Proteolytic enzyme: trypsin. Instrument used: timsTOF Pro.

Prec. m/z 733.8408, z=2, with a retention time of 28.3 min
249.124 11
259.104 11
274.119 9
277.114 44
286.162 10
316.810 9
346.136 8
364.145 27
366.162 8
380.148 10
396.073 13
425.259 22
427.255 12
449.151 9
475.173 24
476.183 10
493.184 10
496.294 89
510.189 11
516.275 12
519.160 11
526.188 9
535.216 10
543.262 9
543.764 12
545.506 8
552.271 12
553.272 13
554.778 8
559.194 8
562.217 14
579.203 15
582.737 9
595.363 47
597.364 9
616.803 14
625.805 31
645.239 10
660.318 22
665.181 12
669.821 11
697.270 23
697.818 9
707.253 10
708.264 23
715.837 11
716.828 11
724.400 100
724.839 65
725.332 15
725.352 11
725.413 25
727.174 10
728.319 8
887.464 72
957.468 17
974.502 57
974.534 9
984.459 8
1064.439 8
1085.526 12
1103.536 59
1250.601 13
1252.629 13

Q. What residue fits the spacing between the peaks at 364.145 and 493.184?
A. The gap is 129.039, which matches glutamate (E), residue mass 129.043.

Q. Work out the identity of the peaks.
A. y(3) = 425.259, y(4) = 496.294, y(5) = 595.363, y(6) = 724.400, y(7) = 887.464, y(8) = 974.502, y(9) = 1103.536, y(9)++ = 552.271, y(10) = 1250.601, y(10)++ = 625.805, b(3) = 364.145, b(4) = 493.184, y(8)-NH3 = 957.468, y(9)-H2O = 1085.526, y(9)-H2O++ = 543.262, y(9)-NH3++ = 543.764, y(10)-H2O++ = 616.803, y(11)-H2O++ = 660.318, b(3)-H2O = 346.136, b(4)-H2O = 475.173, precursor-H2O++ = 724.839, precursor-NH3++ = 725.332, int. FE-H2O = 259.104, int. FE = 277.114

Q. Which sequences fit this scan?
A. ESFESYEVAHLR
Est. probability: 99%

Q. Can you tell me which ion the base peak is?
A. m/z 724.400: y(6), the last 6 residues (EVAHLR), charge 1+.